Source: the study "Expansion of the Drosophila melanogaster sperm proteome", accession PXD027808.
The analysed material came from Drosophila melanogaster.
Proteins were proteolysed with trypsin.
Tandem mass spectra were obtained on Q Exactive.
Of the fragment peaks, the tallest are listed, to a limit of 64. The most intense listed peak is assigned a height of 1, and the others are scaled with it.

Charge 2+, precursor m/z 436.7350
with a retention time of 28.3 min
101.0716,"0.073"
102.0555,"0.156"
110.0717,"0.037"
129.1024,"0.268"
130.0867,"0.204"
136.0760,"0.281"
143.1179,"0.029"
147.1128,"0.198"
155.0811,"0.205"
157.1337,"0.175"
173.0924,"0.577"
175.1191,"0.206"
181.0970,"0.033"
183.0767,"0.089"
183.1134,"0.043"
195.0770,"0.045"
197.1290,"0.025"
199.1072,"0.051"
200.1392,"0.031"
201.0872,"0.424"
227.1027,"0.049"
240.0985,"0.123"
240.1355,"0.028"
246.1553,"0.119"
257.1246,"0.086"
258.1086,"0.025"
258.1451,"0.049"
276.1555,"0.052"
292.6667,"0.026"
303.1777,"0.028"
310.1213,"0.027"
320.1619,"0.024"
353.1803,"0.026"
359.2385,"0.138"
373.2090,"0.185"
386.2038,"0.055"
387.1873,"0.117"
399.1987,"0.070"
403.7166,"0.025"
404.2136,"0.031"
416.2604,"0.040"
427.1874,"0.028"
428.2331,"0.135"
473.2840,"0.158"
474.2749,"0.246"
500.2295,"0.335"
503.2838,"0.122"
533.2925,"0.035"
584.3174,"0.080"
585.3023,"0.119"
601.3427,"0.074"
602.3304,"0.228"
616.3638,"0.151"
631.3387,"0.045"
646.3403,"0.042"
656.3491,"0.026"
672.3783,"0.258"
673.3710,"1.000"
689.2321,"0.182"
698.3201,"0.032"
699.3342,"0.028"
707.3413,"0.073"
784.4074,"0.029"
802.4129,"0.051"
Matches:
  AEAQNLAR (strong)
Modified residues: none | Share of listed intensity explained: 30% | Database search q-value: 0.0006 | Neutral mass: 871.455 Da | Stretches of unproven order: A1-E2
Annotated peaks:
101.0716 Q immonium
102.0555 E immonium
173.0924 a2
175.1191 y1
183.0767 b2-H2O
201.0872 b2
246.1553 y2
359.2385 y3
473.2840 y4
584.3174 y5-NH3
601.3427 y5
672.3783 y6